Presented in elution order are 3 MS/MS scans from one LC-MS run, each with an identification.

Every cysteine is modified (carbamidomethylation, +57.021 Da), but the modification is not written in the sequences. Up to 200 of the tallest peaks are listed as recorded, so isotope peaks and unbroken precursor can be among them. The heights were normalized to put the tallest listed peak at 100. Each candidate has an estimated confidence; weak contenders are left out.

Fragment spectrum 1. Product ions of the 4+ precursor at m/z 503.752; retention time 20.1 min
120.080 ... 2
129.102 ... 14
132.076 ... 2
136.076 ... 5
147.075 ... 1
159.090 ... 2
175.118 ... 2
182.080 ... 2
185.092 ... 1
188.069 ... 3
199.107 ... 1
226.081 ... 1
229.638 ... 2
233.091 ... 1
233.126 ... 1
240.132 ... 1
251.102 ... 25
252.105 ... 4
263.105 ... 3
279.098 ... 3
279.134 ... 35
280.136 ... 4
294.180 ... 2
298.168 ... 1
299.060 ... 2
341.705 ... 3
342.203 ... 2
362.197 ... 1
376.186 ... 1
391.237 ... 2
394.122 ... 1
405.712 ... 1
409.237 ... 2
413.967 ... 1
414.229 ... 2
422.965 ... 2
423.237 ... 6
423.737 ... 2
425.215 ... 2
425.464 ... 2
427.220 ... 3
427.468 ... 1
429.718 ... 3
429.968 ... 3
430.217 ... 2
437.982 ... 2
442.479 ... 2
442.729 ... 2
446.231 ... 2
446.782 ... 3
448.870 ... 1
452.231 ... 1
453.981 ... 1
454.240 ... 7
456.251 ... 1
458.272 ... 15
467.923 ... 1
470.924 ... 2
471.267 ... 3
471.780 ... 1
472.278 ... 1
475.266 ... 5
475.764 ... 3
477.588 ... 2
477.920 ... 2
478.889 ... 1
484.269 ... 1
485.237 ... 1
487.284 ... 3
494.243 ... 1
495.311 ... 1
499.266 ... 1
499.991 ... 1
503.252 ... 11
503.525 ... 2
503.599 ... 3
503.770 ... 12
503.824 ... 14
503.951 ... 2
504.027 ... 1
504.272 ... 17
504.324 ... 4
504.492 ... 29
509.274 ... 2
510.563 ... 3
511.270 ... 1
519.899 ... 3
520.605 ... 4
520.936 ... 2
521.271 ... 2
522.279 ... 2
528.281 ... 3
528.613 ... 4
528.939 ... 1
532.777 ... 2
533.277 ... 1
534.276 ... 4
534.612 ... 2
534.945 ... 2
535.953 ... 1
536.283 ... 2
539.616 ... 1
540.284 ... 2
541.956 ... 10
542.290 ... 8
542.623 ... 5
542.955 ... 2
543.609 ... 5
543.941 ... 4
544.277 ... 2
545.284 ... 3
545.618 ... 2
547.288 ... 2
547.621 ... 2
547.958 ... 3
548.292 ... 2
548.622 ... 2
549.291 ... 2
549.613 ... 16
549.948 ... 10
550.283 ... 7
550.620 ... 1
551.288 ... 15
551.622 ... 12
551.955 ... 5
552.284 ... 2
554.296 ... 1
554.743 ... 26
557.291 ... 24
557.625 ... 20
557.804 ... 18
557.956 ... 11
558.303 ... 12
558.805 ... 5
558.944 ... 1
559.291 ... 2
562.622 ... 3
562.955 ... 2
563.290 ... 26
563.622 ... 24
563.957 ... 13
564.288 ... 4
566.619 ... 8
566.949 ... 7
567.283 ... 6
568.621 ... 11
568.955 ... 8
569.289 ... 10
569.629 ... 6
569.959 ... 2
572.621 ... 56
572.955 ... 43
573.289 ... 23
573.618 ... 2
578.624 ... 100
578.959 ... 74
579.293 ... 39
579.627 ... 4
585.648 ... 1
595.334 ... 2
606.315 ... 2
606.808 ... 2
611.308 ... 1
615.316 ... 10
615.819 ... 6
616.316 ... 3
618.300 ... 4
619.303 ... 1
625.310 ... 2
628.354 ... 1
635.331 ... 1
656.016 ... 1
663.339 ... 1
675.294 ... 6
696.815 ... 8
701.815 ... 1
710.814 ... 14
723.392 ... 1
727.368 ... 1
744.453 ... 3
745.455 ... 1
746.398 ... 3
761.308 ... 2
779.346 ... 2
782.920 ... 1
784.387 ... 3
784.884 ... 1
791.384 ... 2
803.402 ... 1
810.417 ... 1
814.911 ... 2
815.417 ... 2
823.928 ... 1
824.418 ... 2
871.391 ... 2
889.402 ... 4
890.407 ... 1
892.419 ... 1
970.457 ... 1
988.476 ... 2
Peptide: RVTGGM[Oxidation]KVKADRDESSPY
Posterior probability: 99%
Formula: C83H138N26O30S | Bonds covered: 10 of 17 | Taxon: Homo sapiens | Neutral mass: 2010.979 Da | Cleavage: one end was not made by the enzyme | Residues whose order the peaks leave open: R1-G5, A10-D13
What each peak is:
y1	182.080
y2	279.134
b5	471.267
b6	618.300
b7	746.398
b8²⁺	423.237
b9²⁺	487.284
b13³⁺	477.588
b14³⁺	520.605
b15³⁺	549.613
b16³⁺	578.624
b2-NH3²⁺	120.080
b5-NH3	454.240
b8-H2O²⁺	414.229
b15-H2O²⁺	814.911
Y immonium	136.076
y2 iso1	280.136
b8²⁺ iso1	423.737
b13³⁺ iso1	477.920
b14³⁺ iso1	520.936
b14³⁺ iso2	521.271
b15³⁺ iso1	549.948
b15³⁺ iso2	550.283
b15³⁺ iso3	550.620
b16³⁺ iso1	578.959
b16³⁺ iso2	579.293
b16³⁺ iso3	579.627
b6 iso1	619.303
b15-H2O²⁺ iso1	815.417

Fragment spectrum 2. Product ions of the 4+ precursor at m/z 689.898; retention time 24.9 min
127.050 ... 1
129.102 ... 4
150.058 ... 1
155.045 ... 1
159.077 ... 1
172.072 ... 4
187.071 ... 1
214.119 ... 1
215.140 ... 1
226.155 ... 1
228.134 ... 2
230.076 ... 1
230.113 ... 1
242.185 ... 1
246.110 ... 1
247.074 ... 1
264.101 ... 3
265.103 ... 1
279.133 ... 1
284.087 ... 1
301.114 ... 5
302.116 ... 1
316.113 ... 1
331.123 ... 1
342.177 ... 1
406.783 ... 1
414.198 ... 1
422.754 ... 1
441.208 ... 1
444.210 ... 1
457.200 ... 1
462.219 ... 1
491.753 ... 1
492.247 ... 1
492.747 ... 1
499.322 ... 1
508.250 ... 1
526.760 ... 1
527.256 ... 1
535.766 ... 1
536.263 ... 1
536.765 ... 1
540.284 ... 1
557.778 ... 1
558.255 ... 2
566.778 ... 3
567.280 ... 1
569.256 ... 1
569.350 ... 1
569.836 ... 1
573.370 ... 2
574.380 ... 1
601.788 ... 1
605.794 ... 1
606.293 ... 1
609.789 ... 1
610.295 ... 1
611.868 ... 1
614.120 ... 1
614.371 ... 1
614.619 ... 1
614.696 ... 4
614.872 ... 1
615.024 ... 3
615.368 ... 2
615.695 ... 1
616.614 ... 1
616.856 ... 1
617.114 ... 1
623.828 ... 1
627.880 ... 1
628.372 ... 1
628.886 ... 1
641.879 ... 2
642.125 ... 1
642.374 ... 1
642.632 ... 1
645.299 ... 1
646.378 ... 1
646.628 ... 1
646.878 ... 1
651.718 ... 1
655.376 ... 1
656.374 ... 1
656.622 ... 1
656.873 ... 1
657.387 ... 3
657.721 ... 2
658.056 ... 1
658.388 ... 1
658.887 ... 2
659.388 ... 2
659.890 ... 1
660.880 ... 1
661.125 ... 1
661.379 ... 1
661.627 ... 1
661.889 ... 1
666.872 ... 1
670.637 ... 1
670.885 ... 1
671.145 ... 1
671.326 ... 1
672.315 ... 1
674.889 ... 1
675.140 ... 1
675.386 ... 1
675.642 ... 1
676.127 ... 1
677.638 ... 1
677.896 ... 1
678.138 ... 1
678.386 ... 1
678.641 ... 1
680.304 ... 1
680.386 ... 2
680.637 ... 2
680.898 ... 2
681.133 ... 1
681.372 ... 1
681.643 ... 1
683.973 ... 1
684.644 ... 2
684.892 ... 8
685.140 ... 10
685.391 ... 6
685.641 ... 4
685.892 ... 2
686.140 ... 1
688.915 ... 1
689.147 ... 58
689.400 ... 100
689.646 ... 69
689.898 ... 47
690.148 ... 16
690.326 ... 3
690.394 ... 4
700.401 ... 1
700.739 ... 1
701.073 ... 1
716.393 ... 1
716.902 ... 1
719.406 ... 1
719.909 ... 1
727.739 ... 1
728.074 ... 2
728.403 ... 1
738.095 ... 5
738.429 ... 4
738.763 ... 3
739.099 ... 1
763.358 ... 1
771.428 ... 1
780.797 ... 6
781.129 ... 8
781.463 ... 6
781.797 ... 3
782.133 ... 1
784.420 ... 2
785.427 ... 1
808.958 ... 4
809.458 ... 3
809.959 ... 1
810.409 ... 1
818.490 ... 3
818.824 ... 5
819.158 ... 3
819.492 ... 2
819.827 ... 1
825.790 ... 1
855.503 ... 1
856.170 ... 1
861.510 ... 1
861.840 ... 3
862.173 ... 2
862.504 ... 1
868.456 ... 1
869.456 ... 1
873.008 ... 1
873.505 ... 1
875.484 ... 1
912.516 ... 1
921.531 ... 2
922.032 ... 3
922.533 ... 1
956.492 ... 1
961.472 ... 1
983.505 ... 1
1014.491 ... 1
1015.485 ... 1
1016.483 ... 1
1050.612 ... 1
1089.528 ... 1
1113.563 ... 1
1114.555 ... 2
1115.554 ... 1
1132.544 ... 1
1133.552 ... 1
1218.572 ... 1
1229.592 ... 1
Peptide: GNEIKLEKPKGKDSKKERDARTLL via the M+3 peak
Posterior probability: 99%
Formula: C118H209N37O38 | Bonds covered: 15 of 23 | Taxon: Homo sapiens | Neutral mass: 2755.563 Da (M+3 peak) | Residues whose order the peaks leave open: G11-K12, K15-E17, R18-D19, A20-L24
What each peak is:
y5	573.370
y7²⁺	422.754
y10²⁺	615.368
y11²⁺	658.887
y12²⁺	716.393
y14²⁺	808.958
y15²⁺	873.008
y16²⁺	921.531
y16³⁺	614.696
y17³⁺	657.387
y18³⁺	700.401
y19³⁺	738.095
y20³⁺	780.797
y21³⁺	818.490
y21⁴⁺	614.120
y22³⁺	861.510
y22⁴⁺	646.378
y23⁴⁺	674.889
b2	172.072
b3	301.114
b4	414.198
b6	655.376
b7	784.420
b8	912.516
b13²⁺	719.406
b19³⁺	727.739
b2-NH3	155.045
b3-NH3	284.087
prec-H2O⁴⁺	684.644
prec-NH3⁴⁺	684.892
prec⁴⁺	689.147
int(DA-CO)	159.077
int(DA)	187.071
int(TL)	215.140
int(KP)	226.155
int(IK)	242.185
int(KLEK)	499.322
b3 iso1	302.116
y21⁴⁺ iso1	614.371
y21⁴⁺ iso2	614.619
y21⁴⁺ iso3	614.872
y22⁴⁺ iso1	646.628
y22⁴⁺ iso2	646.878
b6 iso1	656.374
y17³⁺ iso1	657.721
y17³⁺ iso2	658.056
y17³⁺ iso3	658.388
y11²⁺ iso1	659.388
y11²⁺ iso2	659.890
y23⁴⁺ iso1	675.140
y23⁴⁺ iso2	675.386
y23⁴⁺ iso3	675.642
prec-NH3⁴⁺ iso1	685.140
prec-NH3⁴⁺ iso2	685.391
prec-NH3⁴⁺ iso3	685.641
prec⁴⁺ iso1	689.400
prec⁴⁺ iso2	689.646
prec⁴⁺ iso3	689.898
y18³⁺ iso1	700.739
y18³⁺ iso2	701.073
b13²⁺ iso1	719.909
b19³⁺ iso1	728.074
b19³⁺ iso2	728.403
y19³⁺ iso1	738.429
y19³⁺ iso2	738.763
y19³⁺ iso3	739.099
y20³⁺ iso1	781.129
y20³⁺ iso2	781.463
y20³⁺ iso3	781.797
b7 iso1	785.427
y14²⁺ iso1	809.458
y14²⁺ iso2	809.959
y21³⁺ iso1	818.824
y21³⁺ iso2	819.158
y21³⁺ iso3	819.492
y22³⁺ iso1	861.840
y22³⁺ iso2	862.173
y22³⁺ iso3	862.504
y15²⁺ iso1	873.505
y16²⁺ iso1	922.032
y16²⁺ iso2	922.533

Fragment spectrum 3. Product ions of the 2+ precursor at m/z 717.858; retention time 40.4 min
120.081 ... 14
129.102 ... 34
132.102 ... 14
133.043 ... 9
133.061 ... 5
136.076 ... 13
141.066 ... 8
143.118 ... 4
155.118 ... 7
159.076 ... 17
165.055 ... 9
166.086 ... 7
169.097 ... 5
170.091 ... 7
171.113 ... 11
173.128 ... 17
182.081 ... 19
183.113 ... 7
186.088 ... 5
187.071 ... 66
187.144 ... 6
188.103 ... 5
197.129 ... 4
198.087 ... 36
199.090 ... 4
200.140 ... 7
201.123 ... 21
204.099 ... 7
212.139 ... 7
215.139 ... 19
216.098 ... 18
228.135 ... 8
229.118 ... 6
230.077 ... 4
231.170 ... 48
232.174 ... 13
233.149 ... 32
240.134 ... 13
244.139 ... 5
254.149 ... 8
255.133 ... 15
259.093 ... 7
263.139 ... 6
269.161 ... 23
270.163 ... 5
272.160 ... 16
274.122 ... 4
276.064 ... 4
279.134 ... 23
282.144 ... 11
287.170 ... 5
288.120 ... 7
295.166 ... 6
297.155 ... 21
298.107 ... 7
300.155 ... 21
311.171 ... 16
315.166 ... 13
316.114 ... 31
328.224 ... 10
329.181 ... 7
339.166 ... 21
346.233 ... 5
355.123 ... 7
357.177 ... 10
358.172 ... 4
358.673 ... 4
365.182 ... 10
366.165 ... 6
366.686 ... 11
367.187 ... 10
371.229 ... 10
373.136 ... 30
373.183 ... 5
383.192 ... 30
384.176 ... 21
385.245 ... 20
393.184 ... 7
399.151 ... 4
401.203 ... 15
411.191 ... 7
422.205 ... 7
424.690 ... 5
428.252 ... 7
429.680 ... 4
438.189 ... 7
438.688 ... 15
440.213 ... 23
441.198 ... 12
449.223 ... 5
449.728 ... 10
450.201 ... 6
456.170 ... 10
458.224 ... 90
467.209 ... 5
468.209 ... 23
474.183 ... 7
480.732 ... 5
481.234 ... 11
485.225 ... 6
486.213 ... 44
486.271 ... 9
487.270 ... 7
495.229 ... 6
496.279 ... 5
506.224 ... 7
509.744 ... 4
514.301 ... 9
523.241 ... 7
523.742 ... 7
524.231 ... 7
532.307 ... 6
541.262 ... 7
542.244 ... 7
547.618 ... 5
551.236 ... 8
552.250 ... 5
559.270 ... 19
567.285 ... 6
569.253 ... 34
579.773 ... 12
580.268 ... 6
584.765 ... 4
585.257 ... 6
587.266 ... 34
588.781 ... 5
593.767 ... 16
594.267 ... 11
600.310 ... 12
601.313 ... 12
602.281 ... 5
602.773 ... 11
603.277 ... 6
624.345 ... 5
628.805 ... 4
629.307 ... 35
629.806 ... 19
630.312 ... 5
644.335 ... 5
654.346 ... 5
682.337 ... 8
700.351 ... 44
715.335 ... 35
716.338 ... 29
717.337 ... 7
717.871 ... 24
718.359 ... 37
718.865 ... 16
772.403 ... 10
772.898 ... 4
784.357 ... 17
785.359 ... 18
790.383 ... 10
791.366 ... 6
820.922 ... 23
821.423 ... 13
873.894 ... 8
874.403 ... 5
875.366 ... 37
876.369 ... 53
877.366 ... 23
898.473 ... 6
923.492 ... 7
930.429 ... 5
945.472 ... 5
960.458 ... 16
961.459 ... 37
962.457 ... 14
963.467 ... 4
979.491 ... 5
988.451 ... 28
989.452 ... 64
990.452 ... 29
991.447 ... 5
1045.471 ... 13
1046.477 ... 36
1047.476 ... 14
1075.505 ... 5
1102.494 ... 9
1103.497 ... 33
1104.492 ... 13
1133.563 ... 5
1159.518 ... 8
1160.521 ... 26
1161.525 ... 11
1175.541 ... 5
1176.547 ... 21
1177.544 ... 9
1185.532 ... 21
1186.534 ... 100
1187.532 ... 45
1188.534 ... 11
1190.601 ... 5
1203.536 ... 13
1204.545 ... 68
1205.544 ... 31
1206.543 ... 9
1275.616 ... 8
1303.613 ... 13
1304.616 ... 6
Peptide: SREINDCIGGTVL via the M+1 peak
Posterior probability: 99%
Formula: C58H100N18O22S | Bonds covered: 11 of 12 | Taxon: Homo sapiens | Neutral mass: 1433.701 Da (M+1 peak) | Residues whose order the peaks leave open: S1-R2
What each peak is:
y1	132.102
y2	231.170
b2	244.139
b3	373.183
b4	486.271
b5	600.310
b6	715.335
b6²⁺	358.172
b7	875.366
b7²⁺	438.189
b8	988.451
b9	1045.471
b9²⁺	523.241
b10	1102.494
b11	1203.536
b11²⁺	602.281
y4-H2O	371.229
y5-H2O	428.252
y9-H2O	930.429
b8-NH3²⁺	486.213
b11-H2O	1185.532
a8	960.458
a11	1175.541
C(cam) immonium	133.043
y2 iso1	232.174
b6²⁺ iso1	358.673
b7²⁺ iso1	438.688
b9²⁺ iso1	523.742
b5 iso1	601.313
b6 iso1	716.338
b6 iso2	717.337
b7 iso1	876.369
b7 iso2	877.366
a8 iso1	961.459
a8 iso2	962.457
a8 iso3	963.467
b8 iso1	989.452
b8 iso2	990.452
b8 iso3	991.447
b9 iso1	1046.477
b9 iso2	1047.476
b10 iso1	1103.497
b10 iso2	1104.492
a11 iso1	1176.547
a11 iso2	1177.544
b11-H2O iso1	1186.534
b11-H2O iso2	1187.532
b11-H2O iso3	1188.534
b11 iso1	1204.545
b11 iso2	1205.544
b11 iso3	1206.543

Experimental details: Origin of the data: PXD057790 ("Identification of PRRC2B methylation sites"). The sample was prepared from Homo sapiens. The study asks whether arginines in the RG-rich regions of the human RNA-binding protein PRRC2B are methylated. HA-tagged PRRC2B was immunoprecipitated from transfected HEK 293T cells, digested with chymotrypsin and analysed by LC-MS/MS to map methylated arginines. Sample details: strain: HEK 293T; extract: chymotrypsin digest. The peptides result from digestion with chymotrypsin. Instrument: Q Exactive (fragmentation by HCD).